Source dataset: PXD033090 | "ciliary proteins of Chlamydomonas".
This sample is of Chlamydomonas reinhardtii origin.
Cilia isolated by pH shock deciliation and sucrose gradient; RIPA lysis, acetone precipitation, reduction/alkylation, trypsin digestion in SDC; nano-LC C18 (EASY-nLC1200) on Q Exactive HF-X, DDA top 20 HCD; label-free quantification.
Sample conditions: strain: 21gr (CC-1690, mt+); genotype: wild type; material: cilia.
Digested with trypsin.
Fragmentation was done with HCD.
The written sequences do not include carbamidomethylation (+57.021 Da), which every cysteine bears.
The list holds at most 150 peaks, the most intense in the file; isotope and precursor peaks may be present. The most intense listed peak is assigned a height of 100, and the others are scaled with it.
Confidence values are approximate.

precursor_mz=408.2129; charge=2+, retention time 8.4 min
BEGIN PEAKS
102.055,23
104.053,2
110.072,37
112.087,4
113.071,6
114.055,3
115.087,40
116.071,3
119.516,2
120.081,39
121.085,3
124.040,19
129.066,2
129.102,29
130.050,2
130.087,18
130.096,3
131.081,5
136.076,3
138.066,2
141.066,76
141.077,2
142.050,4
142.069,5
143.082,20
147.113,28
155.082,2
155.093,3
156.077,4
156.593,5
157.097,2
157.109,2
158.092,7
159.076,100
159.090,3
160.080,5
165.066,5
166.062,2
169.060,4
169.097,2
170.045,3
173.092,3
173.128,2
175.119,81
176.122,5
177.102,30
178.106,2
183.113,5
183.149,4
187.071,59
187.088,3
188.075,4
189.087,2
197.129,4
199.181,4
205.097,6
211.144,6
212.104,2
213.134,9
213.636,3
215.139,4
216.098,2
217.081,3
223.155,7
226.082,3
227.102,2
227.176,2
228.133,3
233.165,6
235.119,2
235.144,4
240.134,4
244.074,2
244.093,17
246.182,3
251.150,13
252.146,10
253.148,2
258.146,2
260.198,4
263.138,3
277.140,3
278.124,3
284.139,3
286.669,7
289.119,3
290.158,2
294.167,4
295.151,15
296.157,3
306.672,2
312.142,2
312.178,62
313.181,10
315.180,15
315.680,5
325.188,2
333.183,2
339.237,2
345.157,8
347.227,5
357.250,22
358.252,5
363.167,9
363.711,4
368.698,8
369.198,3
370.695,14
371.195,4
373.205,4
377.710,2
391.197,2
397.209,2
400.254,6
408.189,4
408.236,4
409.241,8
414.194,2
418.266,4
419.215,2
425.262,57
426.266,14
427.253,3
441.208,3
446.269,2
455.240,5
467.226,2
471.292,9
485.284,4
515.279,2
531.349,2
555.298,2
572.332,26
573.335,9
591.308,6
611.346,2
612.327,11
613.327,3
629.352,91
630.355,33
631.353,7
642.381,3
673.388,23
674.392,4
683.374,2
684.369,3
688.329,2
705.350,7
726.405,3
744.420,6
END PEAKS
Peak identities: 175.119 -> y1 +R, 312.178 -> y2 +H, 425.262 -> y3 +I, 572.332 -> y4 +F, 286.669 -> y4^2+, 629.352 -> y5 +G, 315.180 -> y5^2+, 187.071 -> b2 +GE, 244.093 -> b3 +G, 157.109 -> y1-H2O, 158.092 -> y1-NH3, 294.167 -> y2-H2O, 295.151 -> y2-NH3, 612.327 -> y5-NH3, 370.695 -> y6-H2O^2+, 169.060 -> b2-H2O, 226.082 -> b3-H2O, 159.076 -> a2, 216.098 -> a3, 177.102 -> int(GF-CO), 205.097 -> int(GF), 223.155 -> int(IH-CO), 251.150 -> int(IH), 455.240 -> int(GFIH), 102.055 -> imm. E, 110.072 -> imm. H, 112.087 -> imm. R-NH3, 120.081 -> imm. F, 121.085 -> imm. F iso1, 160.080 -> a2 iso1, 176.122 -> y1 iso1, 178.106 -> int(GF-CO) iso1, 188.075 -> b2 iso1, 296.157 -> y2-NH3 iso1, 313.181 -> y2 iso1, 315.680 -> y5^2+ iso1, 371.195 -> y6-H2O^2+ iso1, 426.266 -> y3 iso1, 573.335 -> y4 iso1, 613.327 -> y5-NH3 iso1, 630.355 -> y5 iso1, 631.353 -> y5 iso2
Likeliest peptide: GEGFIHR
Match probability: 0.95
Mods: none
Calculated monoisotopic mass: 814.4086 Da
Error: +3.3 ppm
Share of listed intensity explained: 58%
Bonds covered: 5 of 6
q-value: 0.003
Protein match: Flagellar associated protein (CHLRE_14g614850v5, A0A2K3CXH6)
Protein positions: 641-647
Protein's organism: Chlamydomonas reinhardtii